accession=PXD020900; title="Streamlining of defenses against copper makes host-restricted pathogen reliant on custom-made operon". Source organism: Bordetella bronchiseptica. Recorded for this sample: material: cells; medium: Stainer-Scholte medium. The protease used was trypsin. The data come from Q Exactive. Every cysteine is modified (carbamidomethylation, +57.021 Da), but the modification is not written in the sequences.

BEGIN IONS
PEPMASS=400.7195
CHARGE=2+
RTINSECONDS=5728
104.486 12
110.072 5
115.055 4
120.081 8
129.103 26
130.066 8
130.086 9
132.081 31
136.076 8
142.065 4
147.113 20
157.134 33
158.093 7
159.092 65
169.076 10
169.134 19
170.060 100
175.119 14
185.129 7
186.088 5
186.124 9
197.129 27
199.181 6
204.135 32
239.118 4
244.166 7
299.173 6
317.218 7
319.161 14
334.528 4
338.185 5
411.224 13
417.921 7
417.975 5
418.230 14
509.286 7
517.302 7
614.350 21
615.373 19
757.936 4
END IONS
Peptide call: WPVVDGK, 99%
Modifications: none; Elemental formula: C38H57N9O10; Calculated monoisotopic mass: 799.4228 Da; Intensity explained: 38%; Backbone bonds with an ion: 6 of 6; From protein: Periplasmic nitrate reductase (napA, Q7WIQ1); Species: Bordetella bronchiseptica; Measured neutral mass: 799.424 Da; Residues the ladder does not order: none
Fragment matches:
- y1, 147.113
- y2, 204.135
- y3, 319.161
- y4, 418.230
- y5, 517.302
- y6, 614.350
- y1-H2O, 129.103
- y1-NH3, 130.086
- y2-H2O, 186.124
- int. PVVD, 411.224
- immonium W, 159.092